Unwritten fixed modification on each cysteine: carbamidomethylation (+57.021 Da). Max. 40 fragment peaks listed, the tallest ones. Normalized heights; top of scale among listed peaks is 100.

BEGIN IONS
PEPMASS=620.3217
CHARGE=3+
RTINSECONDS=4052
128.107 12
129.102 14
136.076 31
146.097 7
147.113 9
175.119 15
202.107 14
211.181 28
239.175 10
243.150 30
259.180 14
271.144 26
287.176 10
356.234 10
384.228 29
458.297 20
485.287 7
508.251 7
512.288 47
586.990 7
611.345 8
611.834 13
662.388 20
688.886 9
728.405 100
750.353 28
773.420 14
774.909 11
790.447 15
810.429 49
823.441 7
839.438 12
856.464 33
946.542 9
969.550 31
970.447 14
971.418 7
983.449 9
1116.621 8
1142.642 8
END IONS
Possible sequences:
* (+42.01)-HQSLGGQYGVQGFPTIK - 0.80
Precursor neutral mass: 1857.943 Da
Matched peaks:
ion	m/z
y1	147.113
y4	458.297
y6	662.388
y7	790.447
y9	946.542
b4	508.251
b7	750.353
b9	970.447
y1-H2O	129.102
y7-NH3	773.420
Y immonium	136.076

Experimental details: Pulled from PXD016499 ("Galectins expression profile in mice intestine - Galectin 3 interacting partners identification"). Species: Mus musculus. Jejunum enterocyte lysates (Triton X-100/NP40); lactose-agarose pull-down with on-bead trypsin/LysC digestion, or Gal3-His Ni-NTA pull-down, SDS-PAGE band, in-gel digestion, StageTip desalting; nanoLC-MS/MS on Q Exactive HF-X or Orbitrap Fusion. The sample: strain: C57BL/6; material: jejunum enterocytes. Digested with trypsin. Peptides were fragmented with HCD.